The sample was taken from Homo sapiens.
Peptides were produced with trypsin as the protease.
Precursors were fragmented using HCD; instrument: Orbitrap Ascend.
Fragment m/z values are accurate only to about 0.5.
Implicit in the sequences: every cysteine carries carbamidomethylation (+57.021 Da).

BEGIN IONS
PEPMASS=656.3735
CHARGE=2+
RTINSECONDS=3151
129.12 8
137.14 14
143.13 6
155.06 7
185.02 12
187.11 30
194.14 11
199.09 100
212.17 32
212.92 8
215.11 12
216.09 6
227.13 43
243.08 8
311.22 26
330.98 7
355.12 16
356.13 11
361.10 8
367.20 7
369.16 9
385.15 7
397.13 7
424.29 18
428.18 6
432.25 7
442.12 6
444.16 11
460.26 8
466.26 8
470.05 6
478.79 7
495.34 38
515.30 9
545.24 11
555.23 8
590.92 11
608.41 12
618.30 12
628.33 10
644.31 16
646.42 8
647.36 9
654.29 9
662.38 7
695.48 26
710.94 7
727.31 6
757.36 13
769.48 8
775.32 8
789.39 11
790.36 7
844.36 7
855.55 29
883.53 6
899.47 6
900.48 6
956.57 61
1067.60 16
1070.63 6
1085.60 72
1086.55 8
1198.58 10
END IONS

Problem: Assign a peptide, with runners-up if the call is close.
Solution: LLETCSIALVGK[Label:13C(6)15N(2)]
Assignment confidence: confident, 99%

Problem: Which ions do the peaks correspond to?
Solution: 155.06 is y1 +K[Label:13C(6)15N(2)], 212.17 is y2 +G, 311.22 is y3 +V, 424.29 is y4 +L, 495.34 is y5 +A, 608.41 is y6 +I, 695.48 is y7 +S, 855.55 is y8 +C, 428.18 is y8^2, 956.57 is y9 +T, 478.79 is y9^2, 1085.60 is y10 +E, 1198.58 is y11 +L, 227.13 is b2 +LL, 137.14 is y1-18, 194.14 is y2-18, 1067.60 is y10-18, 590.92 is y11-18^2, 199.09 is a2, 789.39 is a7, 647.36 is precursor-18^2, 1086.55 is y10 isotope

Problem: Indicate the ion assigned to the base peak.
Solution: Identity of m/z 199.09: a2 - the first 2 residues (LL), charge 1+, minus CO.

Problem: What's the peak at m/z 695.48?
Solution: Peak m/z 695.48 -> y7: the last 7 residues (SIALVGK), charge 1+.

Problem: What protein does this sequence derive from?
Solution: CTP synthase 1 (CTPS1, P17812), residues 295 to 306.